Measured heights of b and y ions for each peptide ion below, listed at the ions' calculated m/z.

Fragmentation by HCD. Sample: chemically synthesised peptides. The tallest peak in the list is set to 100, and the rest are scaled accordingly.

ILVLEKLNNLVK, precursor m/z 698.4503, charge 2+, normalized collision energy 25
147.113:27 [y_1];
227.175:76 [b_2];
246.181:19 [y_2];
326.244:49 [b_3];
359.265:4 [y_3];
414.769:1 [y_7(2+)];
439.328:11 [b_4];
473.308:5 [y_4];
479.290:3 [y_8(2+)];
519.321:13 [b_9(2+)];
535.832:31 [y_9(2+)];
568.370:12 [b_5];
575.863:12 [b_10(2+)];
585.366:100 [y_10(2+)];
587.351:18 [y_5];
625.398:4 [b_11(2+)];
641.908:34 [y_11(2+)];
696.465:6 [b_6];
700.435:31 [y_6];
809.549:9 [b_7];
828.530:29 [y_7];
923.592:3 [b_8];
957.573:36 [y_8];
1037.635:9 [b_9];
1070.657:40 [y_9];
1150.719:9 [b_10];
1169.725:27 [y_10];
1249.788:10 [b_11];
1282.809:1 [y_11]

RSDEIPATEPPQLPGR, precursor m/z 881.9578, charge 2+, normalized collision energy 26
175.119:4 [y_1];
329.193:8 [y_3];
359.167:36 [b_3];
488.210:15 [b_4];
601.294:16 [b_5];
764.441:100 [y_7];
999.474:92 [b_9];
1162.621:16 [y_11];
1275.706:11 [y_12];
1404.748:19 [y_13];
1434.722:4 [b_13]

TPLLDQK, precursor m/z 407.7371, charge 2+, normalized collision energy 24
147.113:7 [y_1];
199.108:16 [b_2];
275.171:27 [y_2];
308.687:3 [y_5(2+)];
312.192:10 [b_3];
357.213:100 [y_6(2+)];
390.198:11 [y_3];
425.276:3 [b_4];
503.282:23 [y_4];
540.303:24 [b_5];
616.366:40 [y_5];
668.361:1 [b_6];
713.419:17 [y_6]

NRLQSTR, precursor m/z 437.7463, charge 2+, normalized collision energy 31
175.119:100 [y_1];
271.151:29 [b_2];
276.167:13 [y_2];
363.199:22 [y_3];
380.725:8 [y_6(2+)];
384.235:8 [b_3];
491.257:43 [y_4];
512.294:32 [b_4];
599.326:25 [b_5];
604.341:94 [y_5];
700.374:34 [b_6]

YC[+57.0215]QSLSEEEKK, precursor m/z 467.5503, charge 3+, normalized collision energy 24
138.108:2 [y_2(2+)];
147.113:6 [y_1];
202.629:1 [y_3(2+)];
267.150:2 [y_4(2+)];
275.208:16 [y_2];
324.101:27 [b_2];
331.671:3 [y_5(2+)];
375.187:23 [y_6(2+)];
404.250:5 [y_3];
431.729:4 [y_7(2+)];
452.160:5 [b_3];
475.245:16 [y_8(2+)];
533.293:16 [y_4];
539.192:31 [b_4];
539.275:49 [y_9(2+)];
619.290:100 [y_10(2+)];
652.276:6 [b_5];
662.336:18 [y_5];
739.308:1 [b_6];
749.368:44 [y_6];
862.452:4 [y_7];
868.351:1 [b_7];
949.484:7 [y_8];
997.393:1 [b_8];
1126.436:1 [b_9]

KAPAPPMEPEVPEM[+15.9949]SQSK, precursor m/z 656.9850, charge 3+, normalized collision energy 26
147.113:3 [y_1];
200.139:2 [b_2];
233.145:1 [b_5(2+)];
234.145:2 [y_2];
281.671:6 [b_6(2+)];
297.192:1 [b_3];
347.191:1 [b_7(2+)];
368.229:9 [b_4];
411.687:72 [y_7(2+)];
411.713:5 [b_8(2+)];
449.235:2 [y_4];
460.239:4 [b_9(2+)];
461.221:12 [y_8(2+)];
465.282:6 [b_5];
524.760:10 [b_10(2+)];
574.269:40 [y_10(2+)];
596.271:5 [y_5];
622.821:1 [b_12(2+)];
638.790:1 [y_11(2+)];
693.375:13 [b_7];
725.313:5 [y_6];
752.837:1 [y_13(2+)];
801.363:6 [y_14(2+)];
822.366:100 [y_7];
885.408:1 [y_16(2+)];
921.435:14 [y_8];
1048.513:33 [b_10];
1050.477:4 [y_9];
1147.582:25 [b_11]